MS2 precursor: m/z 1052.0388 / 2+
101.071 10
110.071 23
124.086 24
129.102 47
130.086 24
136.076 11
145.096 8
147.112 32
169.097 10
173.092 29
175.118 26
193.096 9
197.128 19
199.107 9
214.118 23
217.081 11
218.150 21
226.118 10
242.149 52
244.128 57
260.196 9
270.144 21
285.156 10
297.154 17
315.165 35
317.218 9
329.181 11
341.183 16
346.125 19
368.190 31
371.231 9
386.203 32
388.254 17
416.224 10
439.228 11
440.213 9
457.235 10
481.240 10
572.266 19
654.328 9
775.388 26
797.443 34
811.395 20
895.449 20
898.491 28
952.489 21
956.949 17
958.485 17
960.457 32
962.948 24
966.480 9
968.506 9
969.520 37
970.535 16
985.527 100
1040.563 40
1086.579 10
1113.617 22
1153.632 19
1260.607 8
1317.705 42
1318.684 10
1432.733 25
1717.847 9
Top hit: TAAAAADVN[Deamidated]GFKPLSGNEQLK
Chance of being right: 0.99
Molecular formula: C91H147N25O32
Precursor mass error: -0.6 ppm
Cleavages seen: 14 of 20
Protein match: OTU domain-containing protein 4 (OTUD4, Q01804)
Location: 213-233
Protein's organism: Homo sapiens
Measured neutral mass: 2102.063 Da
Annotation: 101.071 -> imm. Q | 129.102 -> y1-H2O+ | 130.086 -> y1-NH3+ | 145.096 -> a2+ | 147.112 -> y1+ | 173.092 -> b2+ | 214.118 -> int AAA | 226.118 -> b3-H2O+ | 242.149 -> int QL | 244.128 -> b3+ | 260.196 -> y2+ | 285.156 -> int AAAA | 297.154 -> b4-H2O+ | 315.165 -> b4+ | 368.190 -> b5-H2O+ | 371.231 -> y3-NH3+ | 386.203 -> b5+ | 388.254 -> y3+ | 439.228 -> b6-H2O+ | 457.235 -> b6+ | 572.266 -> b7+ | 775.388 -> y7+ | 968.506 -> y9-NH3+ | 985.527 -> y9+ | 1113.617 -> y10+ | 1317.705 -> y12+ | 1432.733 -> y13+ | 1717.847 -> y16+

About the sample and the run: This sample is of Homo sapiens origin. Experimental condition: run type: fraction series; strain: MHCC97H; material: cells; health: hepatocellular carcinoma; method: Q Exactive, data-dependent LC-MS/MS. MS2 fragmentation method: HCD.